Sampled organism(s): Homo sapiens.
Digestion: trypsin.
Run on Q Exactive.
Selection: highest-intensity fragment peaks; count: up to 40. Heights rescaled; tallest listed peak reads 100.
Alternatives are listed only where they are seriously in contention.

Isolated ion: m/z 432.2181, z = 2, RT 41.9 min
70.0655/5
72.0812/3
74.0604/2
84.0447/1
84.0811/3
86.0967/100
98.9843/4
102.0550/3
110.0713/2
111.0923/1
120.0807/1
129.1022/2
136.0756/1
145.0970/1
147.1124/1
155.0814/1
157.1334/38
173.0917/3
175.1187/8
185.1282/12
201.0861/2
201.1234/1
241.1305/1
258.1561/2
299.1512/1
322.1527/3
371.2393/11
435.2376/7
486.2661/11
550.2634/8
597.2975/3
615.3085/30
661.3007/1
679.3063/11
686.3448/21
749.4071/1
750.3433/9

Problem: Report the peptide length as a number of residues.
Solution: The peptide is 7 residues long.

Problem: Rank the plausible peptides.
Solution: LAEDIM(+15.99)R, secure

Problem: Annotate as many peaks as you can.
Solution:
84.0447	E-18 immonium
86.0967	L/I immonium
102.0550	E immonium
157.1334	a(2)
173.0917	int(AE-28)
175.1187	y(1)
185.1282	b(2)
201.0861	int(AE)
258.1561	y(2)-64
322.1527	y(2)
371.2393	y(3)-64
435.2376	y(3)
486.2661	y(4)-64
550.2634	y(4)
615.3085	y(5)-64
661.3007	y(5)-18
679.3063	y(5)
686.3448	y(6)-64
750.3433	y(6)